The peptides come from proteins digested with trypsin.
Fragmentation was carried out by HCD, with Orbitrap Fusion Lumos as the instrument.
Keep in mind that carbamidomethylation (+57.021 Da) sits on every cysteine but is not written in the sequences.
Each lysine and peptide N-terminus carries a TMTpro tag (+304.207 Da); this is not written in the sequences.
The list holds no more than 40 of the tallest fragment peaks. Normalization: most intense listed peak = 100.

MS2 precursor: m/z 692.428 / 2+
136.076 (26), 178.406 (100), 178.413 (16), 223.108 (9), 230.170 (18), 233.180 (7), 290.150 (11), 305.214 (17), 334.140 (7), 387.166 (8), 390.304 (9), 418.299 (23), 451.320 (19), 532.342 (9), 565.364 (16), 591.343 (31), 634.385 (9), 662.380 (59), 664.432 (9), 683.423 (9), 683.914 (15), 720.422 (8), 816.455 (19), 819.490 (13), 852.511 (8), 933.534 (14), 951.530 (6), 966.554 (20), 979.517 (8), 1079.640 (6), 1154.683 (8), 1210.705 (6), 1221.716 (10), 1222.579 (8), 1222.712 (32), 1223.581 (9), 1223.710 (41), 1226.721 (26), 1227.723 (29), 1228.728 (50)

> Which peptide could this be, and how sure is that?
INSTVNK - confident

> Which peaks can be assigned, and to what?
418.299  b1+
966.554  y6+
451.320  y1+
305.214  intact tag
565.364  y2+
683.914  precursor-NH3++
933.534  b6+
819.490  b5+
664.432  y3+
390.304  a1+
532.342  b2+
683.423  precursor-H2O++
852.511  y5+
720.422  b4+

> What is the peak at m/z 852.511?
m/z 852.511 = y5+; the last 5 residues (STVNK), charge 1+.

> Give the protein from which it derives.
UPF0547 protein C16orf87 (C16orf87, Q6PH81), residues 73 to 79.